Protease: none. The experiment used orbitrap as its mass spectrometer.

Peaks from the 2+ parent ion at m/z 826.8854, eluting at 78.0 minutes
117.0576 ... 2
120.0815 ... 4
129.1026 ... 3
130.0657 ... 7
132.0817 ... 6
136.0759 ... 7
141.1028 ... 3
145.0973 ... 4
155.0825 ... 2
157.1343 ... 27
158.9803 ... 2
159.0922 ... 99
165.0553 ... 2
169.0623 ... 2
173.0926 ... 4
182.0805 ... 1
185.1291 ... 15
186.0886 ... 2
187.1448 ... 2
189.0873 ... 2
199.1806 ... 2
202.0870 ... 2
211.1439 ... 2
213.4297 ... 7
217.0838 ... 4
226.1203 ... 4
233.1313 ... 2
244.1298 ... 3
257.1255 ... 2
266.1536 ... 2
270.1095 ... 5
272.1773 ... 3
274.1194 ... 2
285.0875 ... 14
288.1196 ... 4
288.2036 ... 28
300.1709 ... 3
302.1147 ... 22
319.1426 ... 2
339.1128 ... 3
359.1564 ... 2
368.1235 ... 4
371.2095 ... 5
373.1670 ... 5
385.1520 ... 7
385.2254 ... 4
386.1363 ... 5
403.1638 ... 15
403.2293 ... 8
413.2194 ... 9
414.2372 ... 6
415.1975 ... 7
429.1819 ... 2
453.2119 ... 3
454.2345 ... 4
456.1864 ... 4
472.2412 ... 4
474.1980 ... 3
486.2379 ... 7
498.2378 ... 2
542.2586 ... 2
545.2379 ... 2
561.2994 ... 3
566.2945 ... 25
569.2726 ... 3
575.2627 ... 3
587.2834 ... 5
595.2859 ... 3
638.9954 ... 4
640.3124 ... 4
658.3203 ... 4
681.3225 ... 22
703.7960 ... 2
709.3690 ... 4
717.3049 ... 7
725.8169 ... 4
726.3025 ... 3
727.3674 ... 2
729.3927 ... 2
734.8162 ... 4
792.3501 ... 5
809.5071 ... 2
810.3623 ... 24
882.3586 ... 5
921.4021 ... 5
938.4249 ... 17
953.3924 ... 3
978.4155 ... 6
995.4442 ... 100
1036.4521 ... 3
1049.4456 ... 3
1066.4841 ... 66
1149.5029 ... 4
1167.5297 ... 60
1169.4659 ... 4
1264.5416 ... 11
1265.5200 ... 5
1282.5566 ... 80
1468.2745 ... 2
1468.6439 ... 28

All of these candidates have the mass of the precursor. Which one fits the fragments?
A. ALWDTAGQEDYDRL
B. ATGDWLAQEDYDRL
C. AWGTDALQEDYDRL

A
Matching b and y ions: 17 for A, 7 for B and 6 for C.

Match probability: 0.99
Identified fragments:
136.0759 → imm. Y
145.0973 → internal TA-CO
155.0825 → internal TA-H2O
157.1343 → a2
159.0922 → imm. W
173.0926 → internal TA
185.1291 → b2
186.0886 → internal GQ
189.0873 → internal DT-CO
217.0838 → internal DT
257.1255 → internal AGQ
270.1095 → internal DTA-H2O
272.1773 → internal LW-CO
274.1194 → internal WD-CO
288.1196 → internal DTA
288.2036 → y2
300.1709 → internal LW
302.1147 → internal WD
371.2095 → b3
385.1520 → internal WDT-H2O
403.1638 → internal WDT
403.2293 → y3
415.1975 → internal LWD
474.1980 → internal WDTA
486.2379 → b4
566.2945 → y4
569.2726 → b5-H2O
575.2627 → y10-H2O^2+
587.2834 → b5
640.3124 → b6-H2O
658.3203 → b6
681.3225 → y5
725.8169 → y12-H2O^2+
726.3025 → y12-NH3^2+
734.8162 → y12^2+
792.3501 → y6-H2O
810.3623 → y6
921.4021 → y7-NH3
938.4249 → y7
978.4155 → y8-NH3
995.4442 → y8
1049.4456 → y9-NH3
1066.4841 → y9
1167.5297 → y10
1264.5416 → y11-H2O
1265.5200 → y11-NH3
1282.5566 → y11
1468.6439 → y12